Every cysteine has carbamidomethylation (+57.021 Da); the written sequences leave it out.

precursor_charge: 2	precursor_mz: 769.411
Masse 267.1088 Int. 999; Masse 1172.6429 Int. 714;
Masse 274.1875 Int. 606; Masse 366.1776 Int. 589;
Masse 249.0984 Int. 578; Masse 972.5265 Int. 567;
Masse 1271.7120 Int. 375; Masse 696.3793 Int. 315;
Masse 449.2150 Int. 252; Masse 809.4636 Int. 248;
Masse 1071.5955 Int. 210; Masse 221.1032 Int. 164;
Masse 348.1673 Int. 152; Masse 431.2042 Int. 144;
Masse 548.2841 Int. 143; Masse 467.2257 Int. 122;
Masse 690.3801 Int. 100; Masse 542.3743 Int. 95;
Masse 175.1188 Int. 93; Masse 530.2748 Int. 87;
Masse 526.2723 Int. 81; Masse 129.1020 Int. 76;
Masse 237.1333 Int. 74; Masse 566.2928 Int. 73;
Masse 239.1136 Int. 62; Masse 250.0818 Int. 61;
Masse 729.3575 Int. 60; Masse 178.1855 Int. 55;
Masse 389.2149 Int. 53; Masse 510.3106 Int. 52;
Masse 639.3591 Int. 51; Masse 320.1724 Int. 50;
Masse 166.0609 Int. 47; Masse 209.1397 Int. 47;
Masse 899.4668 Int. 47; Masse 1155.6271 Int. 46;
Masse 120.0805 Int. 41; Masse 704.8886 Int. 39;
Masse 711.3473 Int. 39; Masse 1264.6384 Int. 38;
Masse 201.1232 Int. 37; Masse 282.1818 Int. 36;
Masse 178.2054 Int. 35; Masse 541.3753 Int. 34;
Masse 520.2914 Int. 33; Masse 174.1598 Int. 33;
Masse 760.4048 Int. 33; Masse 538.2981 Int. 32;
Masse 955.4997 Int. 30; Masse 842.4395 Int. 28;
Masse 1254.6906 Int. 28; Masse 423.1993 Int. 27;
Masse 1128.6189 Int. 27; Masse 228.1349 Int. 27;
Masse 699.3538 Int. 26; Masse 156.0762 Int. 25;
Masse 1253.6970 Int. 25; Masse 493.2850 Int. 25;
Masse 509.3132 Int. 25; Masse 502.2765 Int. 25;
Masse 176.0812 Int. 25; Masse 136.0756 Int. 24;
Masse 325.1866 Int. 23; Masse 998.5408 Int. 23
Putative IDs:
1. EHVTVYLGLHDVR - 99%
Modifications: none
Protein's organism: Homo sapiens
Neutral mass: 1536.807 Da
Assignments:
Masse 267.1088 Int. 999 <b2>; Masse 1172.6429 Int. 714 <y10>;
Masse 274.1875 Int. 606 <y2>; Masse 366.1776 Int. 589 <b3>;
Masse 249.0984 Int. 578 <b2-H2O>; Masse 972.5265 Int. 567 <y8>;
Masse 1271.7120 Int. 375 <y11>; Masse 696.3793 Int. 315 <y6>;
Masse 449.2150 Int. 252 <b4-H2O>; Masse 809.4636 Int. 248 <y7>;
Masse 1071.5955 Int. 210 <y9>; Masse 221.1032 Int. 164 <unknown>;
Masse 348.1673 Int. 152 <b3-H2O>; Masse 431.2042 Int. 144 <unknown>;
Masse 548.2841 Int. 143 <b5-H2O>; Masse 467.2257 Int. 122 <b4>;
Masse 690.3801 Int. 100 <unknown>; Masse 542.3743 Int. 95 <unknown>;
Masse 175.1188 Int. 93 <y1>; Masse 530.2748 Int. 87 <unknown>;
Masse 526.2723 Int. 81 <y4>; Masse 129.1020 Int. 76 <unknown>;
Masse 237.1333 Int. 74 <int HV>; Masse 566.2928 Int. 73 <b5>;
Masse 239.1136 Int. 62 <a2>; Masse 250.0818 Int. 61 <unknown>;
Masse 729.3575 Int. 60 <b6>; Masse 178.1855 Int. 55 <unknown>;
Masse 389.2149 Int. 53 <y3>; Masse 510.3106 Int. 52 <unknown>;
Masse 639.3591 Int. 51 <y5>; Masse 320.1724 Int. 50 <unknown>;
Masse 166.0609 Int. 47 <unknown>; Masse 209.1397 Int. 47 <int HV-CO>;
Masse 899.4668 Int. 47 <b8>; Masse 1155.6271 Int. 46 <y10-NH3>;
Masse 120.0805 Int. 41 <unknown>; Masse 704.8886 Int. 39 <y12(2+)>;
Masse 711.3473 Int. 39 <b6-H2O>; Masse 1264.6384 Int. 38 <b11>;
Masse 201.1232 Int. 37 <int VT>; Masse 282.1818 Int. 36 <unknown>;
Masse 178.2054 Int. 35 <unknown>; Masse 541.3753 Int. 34 <unknown>;
Masse 520.2914 Int. 33 <unknown>; Masse 174.1598 Int. 33 <unknown>;
Masse 760.4048 Int. 33 <prec-H2O(2+)>; Masse 538.2981 Int. 32 <a5>;
Masse 955.4997 Int. 30 <y8-NH3>; Masse 842.4395 Int. 28 <b7>;
Masse 1254.6906 Int. 28 <y11-NH3>; Masse 423.1993 Int. 27 <int GLHD>;
Masse 1128.6189 Int. 27 <unknown>; Masse 228.1349 Int. 27 <unknown>;
Masse 699.3538 Int. 26 <unknown>; Masse 156.0762 Int. 25 <unknown>;
Masse 1253.6970 Int. 25 <y11-H2O>; Masse 493.2850 Int. 25 <unknown>;
Masse 509.3132 Int. 25 <unknown>; Masse 502.2765 Int. 25 <unknown>;
Masse 176.0812 Int. 25 <unknown>; Masse 136.0756 Int. 24 <Imm-Y>;
Masse 325.1866 Int. 23 <unknown>; Masse 998.5408 Int. 23 <unknown>

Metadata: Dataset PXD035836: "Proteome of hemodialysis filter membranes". Sample source (organism): Homo sapiens. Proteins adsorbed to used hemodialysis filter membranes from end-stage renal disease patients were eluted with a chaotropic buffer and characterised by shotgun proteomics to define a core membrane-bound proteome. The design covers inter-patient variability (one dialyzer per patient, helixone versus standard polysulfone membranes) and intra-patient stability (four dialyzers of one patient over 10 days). Sample details: material: hemodialysis membrane eluate; clinical group: end stage renal disease; treatment: hemodialysis; extract: chaotropic buffer elution; method: Orbitrap Fusion Lumos. Digestion was done with trypsin. The peptide ions were fragmented by HCD.